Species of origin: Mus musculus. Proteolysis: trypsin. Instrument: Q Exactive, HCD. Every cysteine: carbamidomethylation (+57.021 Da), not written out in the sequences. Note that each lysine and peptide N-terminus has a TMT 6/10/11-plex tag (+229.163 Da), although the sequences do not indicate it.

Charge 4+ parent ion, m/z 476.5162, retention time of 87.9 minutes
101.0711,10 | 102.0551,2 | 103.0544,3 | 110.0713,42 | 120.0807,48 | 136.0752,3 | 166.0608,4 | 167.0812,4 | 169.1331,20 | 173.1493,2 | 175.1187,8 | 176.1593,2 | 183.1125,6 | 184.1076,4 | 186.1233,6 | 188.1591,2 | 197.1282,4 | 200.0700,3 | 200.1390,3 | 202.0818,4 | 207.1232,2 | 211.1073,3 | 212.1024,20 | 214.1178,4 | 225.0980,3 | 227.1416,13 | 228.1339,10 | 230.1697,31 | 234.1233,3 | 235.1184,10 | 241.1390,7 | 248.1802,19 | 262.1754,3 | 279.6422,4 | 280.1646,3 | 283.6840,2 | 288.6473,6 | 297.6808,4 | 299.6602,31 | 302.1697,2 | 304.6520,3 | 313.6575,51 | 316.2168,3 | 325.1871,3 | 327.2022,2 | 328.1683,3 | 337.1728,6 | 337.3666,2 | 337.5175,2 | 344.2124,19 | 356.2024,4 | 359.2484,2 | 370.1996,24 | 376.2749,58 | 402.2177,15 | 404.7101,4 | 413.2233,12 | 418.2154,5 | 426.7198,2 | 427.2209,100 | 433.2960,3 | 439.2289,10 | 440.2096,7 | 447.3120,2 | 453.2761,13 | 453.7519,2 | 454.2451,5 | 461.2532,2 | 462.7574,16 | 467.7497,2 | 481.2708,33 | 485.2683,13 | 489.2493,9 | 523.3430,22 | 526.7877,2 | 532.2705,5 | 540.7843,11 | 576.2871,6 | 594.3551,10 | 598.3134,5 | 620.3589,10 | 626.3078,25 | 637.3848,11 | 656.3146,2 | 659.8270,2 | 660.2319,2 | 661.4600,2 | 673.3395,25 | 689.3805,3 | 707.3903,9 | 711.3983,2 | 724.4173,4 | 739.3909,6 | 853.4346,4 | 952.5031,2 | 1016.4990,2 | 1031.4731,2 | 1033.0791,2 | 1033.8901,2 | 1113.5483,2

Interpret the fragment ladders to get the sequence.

The precursor sits at m/z 476.5162 with charge 4+, so the neutral mass is 1902.036 Da.

With water plus a proton (19.018) as the starting point, the y ladder from the C-terminus reads:
y1 376.2749: +357.2571 = K(+229.16)
y2 523.3430: +147.0681 = F
y3 637.3848: +114.0418 = N
y4 724.4173: +87.0325 = S
Whole peptide (MH+) minus the last y ion: 1178.63 = a gap that this step does not resolve

b series, N-terminal residue first, counted from a proton (1.007):
b2 402.2177: +401.2104 = perhaps D + G, after taking off the terminal +229.16 (order unknown)
b3 489.2493: +87.0316 = S
b4 626.3078: +137.0585 = H
b5 739.3909: +113.0831 = L/I
b6 853.4346: +114.0437 = N
b7 952.5031: +99.0685 = V

b 952.5031 plus y 724.4173 differs from the neutral mass plus two protons by 227.13 = perhaps A + R, or L/I + N, or Q + V (order unknown)

Together the steps give [401.2104 Da]SHLNV[227.13 Da]SNFK, with each open stretch written as its mass. Read L as L or I.

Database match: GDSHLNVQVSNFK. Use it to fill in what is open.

401.2104 Da is (+229.16)-GD, whose residues add up to 401.211.
227.13 Da is QV, whose residues add up to 227.127.
Peptide mass: 1902.037 Da (calculated).

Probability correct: 99%
Annotated peaks:
101.0711 → imm(Q)
110.0713 → imm(H)
120.0807 → imm(F)
186.1233 → int NV-CO
200.1390 → int LN-CO
202.0818 → int SN
214.1178 → int NV
225.0980 → int SH
228.1339 → int LN
230.1697 → intact tag
262.1754 → y2++
304.6520 → b4-H2O++
313.6575 → b4++
327.2022 → int LNV
359.2484 → y1-NH3+
370.1996 → b5++
376.2749 → y1+
402.2177 → b2+
418.2154 → b6-H2O++
427.2209 → b6++
461.2532 → a3+
467.7497 → b7-H2O++
489.2493 → b3+
523.3430 → y2+
532.2705 → b8-NH3++
540.7843 → b8++
598.3134 → a4+
620.3589 → y3-NH3+
626.3078 → b4+
637.3848 → y3+
707.3903 → y4-NH3+
711.3983 → a5+
724.4173 → y4+
739.3909 → b5+
853.4346 → b6+
952.5031 → b7+